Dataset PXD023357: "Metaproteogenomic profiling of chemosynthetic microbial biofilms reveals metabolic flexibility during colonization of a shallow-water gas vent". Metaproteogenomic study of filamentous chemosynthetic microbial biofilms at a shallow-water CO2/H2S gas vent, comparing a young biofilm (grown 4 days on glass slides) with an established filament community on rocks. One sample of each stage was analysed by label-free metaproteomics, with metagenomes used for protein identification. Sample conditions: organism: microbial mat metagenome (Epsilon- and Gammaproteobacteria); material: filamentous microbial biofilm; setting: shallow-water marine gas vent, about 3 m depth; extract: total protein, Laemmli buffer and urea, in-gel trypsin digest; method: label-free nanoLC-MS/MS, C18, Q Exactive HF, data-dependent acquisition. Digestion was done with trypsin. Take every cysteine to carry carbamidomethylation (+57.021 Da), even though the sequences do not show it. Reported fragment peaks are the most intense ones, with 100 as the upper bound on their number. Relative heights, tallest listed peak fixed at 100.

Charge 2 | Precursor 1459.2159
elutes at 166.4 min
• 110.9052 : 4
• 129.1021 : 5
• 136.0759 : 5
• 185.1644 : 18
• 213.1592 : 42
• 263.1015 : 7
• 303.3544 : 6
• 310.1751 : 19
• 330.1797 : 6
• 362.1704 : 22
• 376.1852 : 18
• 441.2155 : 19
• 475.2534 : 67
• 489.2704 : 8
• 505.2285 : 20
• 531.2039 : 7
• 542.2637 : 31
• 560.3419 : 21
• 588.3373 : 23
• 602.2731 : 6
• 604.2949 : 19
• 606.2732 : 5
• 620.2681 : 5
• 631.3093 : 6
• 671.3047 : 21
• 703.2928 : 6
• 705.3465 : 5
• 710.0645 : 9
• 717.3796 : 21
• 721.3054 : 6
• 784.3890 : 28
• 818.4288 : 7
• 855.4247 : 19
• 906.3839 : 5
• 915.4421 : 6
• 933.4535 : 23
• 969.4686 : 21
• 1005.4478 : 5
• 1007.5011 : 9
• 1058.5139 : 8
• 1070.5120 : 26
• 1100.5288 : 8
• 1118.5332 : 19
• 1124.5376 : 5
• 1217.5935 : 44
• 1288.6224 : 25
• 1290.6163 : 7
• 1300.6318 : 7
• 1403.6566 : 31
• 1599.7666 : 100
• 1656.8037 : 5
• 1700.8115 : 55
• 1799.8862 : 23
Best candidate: IVFDIETDGQVTPVDAFTNALETMYK
How sure: 99%
Other candidates: -
Monoisotopic mass: 2916.4103 Da
Mass error: +2.4 ppm
Explained intensity: 79%
Observed mass: 2916.417 Da
Residues whose order the peaks leave open: I1-V2, F3-D4, G9-Q10, P13-V14, A16-F17, Y25-K26
Peaks accounted for:
310.1751,y2
441.2155,y3
542.2637,y4
671.3047,y5
784.3890,y6
855.4247,y7
969.4686,y8
1070.5120,y9
1288.6224,y11
1403.6566,y12
1599.7666,y14
1799.8862,y16
213.1592,b2
475.2534,b4
588.3373,b5
717.3796,b6
818.4288,b7
933.4535,b8
1118.5332,b10
1217.5935,b11
129.1021,y1-H2O
915.4421,b8-H2O
1100.5288,b10-H2O
1300.6318,b12-H2O
185.1644,a2
560.3419,a5
263.1015,internal FD
362.1704,internal VFD
376.1852,internal FDI
505.2285,internal FDIE
631.3093,internal PVDAFT
136.0759,immonium Y